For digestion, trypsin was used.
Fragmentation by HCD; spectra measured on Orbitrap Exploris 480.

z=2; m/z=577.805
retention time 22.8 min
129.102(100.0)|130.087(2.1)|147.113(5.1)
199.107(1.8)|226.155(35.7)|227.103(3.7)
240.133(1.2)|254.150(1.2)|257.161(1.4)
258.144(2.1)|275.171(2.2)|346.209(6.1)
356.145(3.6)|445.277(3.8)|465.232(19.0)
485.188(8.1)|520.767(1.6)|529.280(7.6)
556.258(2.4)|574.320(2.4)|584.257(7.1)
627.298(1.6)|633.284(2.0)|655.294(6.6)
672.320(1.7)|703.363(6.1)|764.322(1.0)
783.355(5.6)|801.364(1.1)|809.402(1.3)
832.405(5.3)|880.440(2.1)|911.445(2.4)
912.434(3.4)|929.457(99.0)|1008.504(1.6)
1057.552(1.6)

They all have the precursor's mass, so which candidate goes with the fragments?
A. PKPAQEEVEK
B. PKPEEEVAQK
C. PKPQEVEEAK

It is B, PKPEEEVAQK. In terms of matched b and y ions, the counts are 8 for A, 15 for B and 8 for C.

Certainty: 0.99
Peaks accounted for: 147.113 y1+ | 275.171 y2+ | 346.209 y3+ | 445.277 y4+ | 574.320 y5+ | 703.363 y6+ | 832.405 y7+ | 929.457 y8+ | 465.232 y8++ | 1057.552 y9+ | 529.280 y9++ | 226.155 b2+ | 809.402 b7+ | 880.440 b8+ | 1008.504 b9+ | 129.102 y1-H2O+ | 130.087 y1-NH3+ | 257.161 y2-H2O+ | 258.144 y2-NH3+ | 911.445 y8-H2O+ | 912.434 y8-NH3+ | 520.767 y9-NH3++ | 199.107 int(PE-CO) | 227.103 int(PE) | 356.145 int(PEE) | 485.188 int(PEEE) | 584.257 int(PEEEV) | 655.294 int(PEEEVA)